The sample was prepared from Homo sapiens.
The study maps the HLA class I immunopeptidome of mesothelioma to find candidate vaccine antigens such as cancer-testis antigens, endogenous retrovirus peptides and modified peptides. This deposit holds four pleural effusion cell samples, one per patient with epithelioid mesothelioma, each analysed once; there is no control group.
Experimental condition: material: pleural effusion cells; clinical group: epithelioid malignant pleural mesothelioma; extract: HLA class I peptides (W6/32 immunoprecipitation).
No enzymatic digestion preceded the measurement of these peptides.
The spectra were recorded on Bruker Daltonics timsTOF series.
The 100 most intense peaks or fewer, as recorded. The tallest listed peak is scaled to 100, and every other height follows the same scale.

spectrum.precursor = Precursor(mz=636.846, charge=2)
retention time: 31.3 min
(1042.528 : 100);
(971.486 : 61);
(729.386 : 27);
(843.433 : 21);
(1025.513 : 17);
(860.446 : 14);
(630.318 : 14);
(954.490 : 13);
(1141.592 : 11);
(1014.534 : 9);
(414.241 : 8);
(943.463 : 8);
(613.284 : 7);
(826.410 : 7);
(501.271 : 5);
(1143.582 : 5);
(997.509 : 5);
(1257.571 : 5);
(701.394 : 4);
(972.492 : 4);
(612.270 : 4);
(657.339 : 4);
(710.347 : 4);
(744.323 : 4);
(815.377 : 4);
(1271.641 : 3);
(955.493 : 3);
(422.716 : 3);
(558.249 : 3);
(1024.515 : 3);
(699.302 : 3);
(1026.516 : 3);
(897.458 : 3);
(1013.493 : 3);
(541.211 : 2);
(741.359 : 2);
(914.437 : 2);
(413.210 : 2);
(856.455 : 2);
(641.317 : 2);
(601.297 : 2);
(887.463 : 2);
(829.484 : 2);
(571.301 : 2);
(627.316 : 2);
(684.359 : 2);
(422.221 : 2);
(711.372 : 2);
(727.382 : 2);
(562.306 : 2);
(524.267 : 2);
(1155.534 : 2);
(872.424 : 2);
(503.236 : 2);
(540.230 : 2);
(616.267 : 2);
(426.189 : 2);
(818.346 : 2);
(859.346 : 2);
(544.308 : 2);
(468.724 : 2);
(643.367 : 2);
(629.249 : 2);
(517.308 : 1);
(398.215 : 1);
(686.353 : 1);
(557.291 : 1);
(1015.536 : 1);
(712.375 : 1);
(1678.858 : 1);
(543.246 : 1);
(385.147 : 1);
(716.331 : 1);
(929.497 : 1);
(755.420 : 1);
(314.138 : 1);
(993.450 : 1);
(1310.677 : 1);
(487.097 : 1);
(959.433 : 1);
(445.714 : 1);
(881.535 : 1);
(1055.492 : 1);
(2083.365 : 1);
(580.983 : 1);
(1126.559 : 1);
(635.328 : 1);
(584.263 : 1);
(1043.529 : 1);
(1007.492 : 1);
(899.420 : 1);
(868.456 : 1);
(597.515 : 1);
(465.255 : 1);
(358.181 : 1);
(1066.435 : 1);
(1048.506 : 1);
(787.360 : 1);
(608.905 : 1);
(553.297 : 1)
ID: KVWSEVNQAVL
Assignment confidence: confident, 99%
Could also be: nothing close
Modifications: none | Formula: C58H93N15O17 | Share of listed intensity explained: 66% | Bonds covered: 8 of 10 | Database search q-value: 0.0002 | Organism: Homo sapiens | Order not shown by the fragments: K1-W3
Assigned peaks:
  544.308 y5
  643.367 y6
  414.241 b3
  501.271 b4
  630.318 b5
  729.386 b6
  843.433 b7
  422.221 b7^2+
  971.486 b8
  1042.528 b9
  1141.592 b10
  571.301 b10^2+
  1126.559 y10-H2O
  613.284 b5-NH3
  711.372 b6-H2O
  826.410 b7-NH3
  413.210 b7-H2O^2+
  1024.515 b9-H2O
  1025.513 b9-NH3
  562.306 b10-H2O^2+
  701.394 a6
  1014.534 a9
  314.138 internal-NQA
  712.375 b6-H2O M+1
  972.492 b8 M+1
  1015.536 a9 M+1
  1026.516 b9-NH3 M+1
  1043.529 b9 M+1